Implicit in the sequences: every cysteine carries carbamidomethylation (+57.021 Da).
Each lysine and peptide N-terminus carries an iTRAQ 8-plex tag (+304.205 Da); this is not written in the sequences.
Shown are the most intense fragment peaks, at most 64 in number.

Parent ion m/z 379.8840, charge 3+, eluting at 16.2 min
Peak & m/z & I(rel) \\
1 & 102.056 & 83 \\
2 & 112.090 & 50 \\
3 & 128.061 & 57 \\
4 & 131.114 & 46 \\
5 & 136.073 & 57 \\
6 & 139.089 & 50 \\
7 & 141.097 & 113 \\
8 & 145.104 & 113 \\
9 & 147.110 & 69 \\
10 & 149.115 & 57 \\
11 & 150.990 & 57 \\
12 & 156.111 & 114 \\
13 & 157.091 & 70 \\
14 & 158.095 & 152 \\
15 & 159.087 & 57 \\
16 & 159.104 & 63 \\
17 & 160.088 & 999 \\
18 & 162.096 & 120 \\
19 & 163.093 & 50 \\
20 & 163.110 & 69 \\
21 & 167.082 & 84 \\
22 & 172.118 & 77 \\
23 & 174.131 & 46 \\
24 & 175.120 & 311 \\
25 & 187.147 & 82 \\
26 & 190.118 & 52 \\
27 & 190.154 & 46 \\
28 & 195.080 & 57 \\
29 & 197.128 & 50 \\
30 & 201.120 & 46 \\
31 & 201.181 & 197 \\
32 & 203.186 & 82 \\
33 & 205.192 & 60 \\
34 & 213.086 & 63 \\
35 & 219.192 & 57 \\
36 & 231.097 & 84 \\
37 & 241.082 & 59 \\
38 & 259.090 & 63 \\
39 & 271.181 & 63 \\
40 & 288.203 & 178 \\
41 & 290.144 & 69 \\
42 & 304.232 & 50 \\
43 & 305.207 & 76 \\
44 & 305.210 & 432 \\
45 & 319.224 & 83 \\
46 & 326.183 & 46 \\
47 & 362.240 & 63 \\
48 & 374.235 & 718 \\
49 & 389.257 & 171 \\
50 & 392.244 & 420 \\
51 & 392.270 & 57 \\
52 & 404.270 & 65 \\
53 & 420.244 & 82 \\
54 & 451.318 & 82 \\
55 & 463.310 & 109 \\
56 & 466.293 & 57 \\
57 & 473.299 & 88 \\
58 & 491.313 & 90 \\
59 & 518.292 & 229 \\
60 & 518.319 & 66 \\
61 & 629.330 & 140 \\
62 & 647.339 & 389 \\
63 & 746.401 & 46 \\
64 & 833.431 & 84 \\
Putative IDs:
1) SVEETLR 99%
Monoisotopic mass: 1136.6344 Da | Matched intensity: 31% | Neutral mass: 1136.630 Da | Stretches of unproven order: none
Fragment ions: 102.056 imm. E; 158.095 y1-NH3; 175.120 y1; 271.181 y2-NH3; 288.203 y2; 389.257 y3; 392.244 b1; 463.310 a2; 473.299 b2-H2O; 491.313 b2; 518.292 y4; 629.330 y5-H2O; 647.339 y5; 746.401 y6

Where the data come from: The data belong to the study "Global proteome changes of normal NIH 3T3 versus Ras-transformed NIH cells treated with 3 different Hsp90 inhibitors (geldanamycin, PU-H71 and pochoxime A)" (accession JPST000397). The sample under study is from Mus musculus. Experimental condition: material: cultured fibroblast cells; time: 24 h treatment; medium: DMEM with 10% fetal bovine serum; mixed in run: normal NIH-3T3 and Ras-transformed NIH-3T3 cells treated with vehicle (DMSO), geldanamycin, PU-H71 or pochoxime A. Protein digestion was performed with trypsin. Spectra from TripleTOF 5600.